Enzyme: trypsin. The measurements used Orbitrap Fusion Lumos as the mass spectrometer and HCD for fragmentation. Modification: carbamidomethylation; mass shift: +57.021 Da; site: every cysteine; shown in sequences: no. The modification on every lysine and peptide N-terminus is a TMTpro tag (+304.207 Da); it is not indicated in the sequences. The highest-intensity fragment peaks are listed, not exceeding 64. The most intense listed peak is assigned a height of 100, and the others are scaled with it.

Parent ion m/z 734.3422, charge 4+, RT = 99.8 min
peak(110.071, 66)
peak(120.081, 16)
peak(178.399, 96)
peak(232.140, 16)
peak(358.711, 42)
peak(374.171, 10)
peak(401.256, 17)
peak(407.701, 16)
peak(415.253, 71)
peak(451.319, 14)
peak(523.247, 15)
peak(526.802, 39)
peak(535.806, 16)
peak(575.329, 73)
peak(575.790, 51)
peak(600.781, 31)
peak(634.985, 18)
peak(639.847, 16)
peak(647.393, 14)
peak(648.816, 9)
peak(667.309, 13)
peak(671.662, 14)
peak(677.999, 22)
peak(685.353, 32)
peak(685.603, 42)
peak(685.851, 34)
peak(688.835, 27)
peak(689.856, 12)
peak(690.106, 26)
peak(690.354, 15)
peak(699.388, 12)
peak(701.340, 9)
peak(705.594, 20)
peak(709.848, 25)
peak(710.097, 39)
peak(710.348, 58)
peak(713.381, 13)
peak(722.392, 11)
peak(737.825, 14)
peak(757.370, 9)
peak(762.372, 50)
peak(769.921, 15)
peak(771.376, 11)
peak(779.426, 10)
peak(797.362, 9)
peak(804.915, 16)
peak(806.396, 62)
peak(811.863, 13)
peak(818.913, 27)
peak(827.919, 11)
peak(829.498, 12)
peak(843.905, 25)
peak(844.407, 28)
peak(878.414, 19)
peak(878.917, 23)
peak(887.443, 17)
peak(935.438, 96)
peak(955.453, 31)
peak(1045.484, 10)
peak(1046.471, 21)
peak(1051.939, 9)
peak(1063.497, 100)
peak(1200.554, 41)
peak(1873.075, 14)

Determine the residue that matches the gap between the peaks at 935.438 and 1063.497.
Observed difference: 128.059. Matching residue: glutamine (Q). Residue mass: 128.059.

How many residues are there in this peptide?
Its length is 21 residues.

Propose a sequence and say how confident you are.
{"WRS(+79.97)LPGS(+79.97)PEFLHQEACPFVGR": "secure, 99%"}

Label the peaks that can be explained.
1063.50 (y9), 935.44 (y8), 575.33 (y5), 415.25 (b4-H3PO4++), 110.07 (H immonium), 806.40 (y7), 710.35 (parent-H3PO4++++ 13C2), 575.79 (b7-H3PO4++), 762.37 (b10-H3PO4++), 358.71 (b3-H3PO4++), 1200.55 (y10), 710.10 (parent-H3PO4++++ 13C), 600.78 (y10++), 955.45 (y17-H3PO4++), 844.41 (y14++ 13C), 818.91 (b11-H3PO4++), 688.84 (b9-H3PO4++), 709.85 (parent-H3PO4++++), 843.91 (y14++), 878.92 (y15-H3PO4++ 13C), 1046.47 (y9-NH3), 878.41 (y15-H3PO4++), 887.44 (b12-H3PO4++), 407.70 (b3++), 120.08 (F immonium), 232.14 (y2), 523.25 (y9-H2O++), 737.83 (b9++), 647.39 (b2), 667.31 (b13+++), 829.50 (b4-H3PO4), 374.17 (int PEF), 1045.48 (y9-H2O), 648.82 (y11-NH3++), 797.36 (b3-NH3)

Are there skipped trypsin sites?
1 skipped, after R2.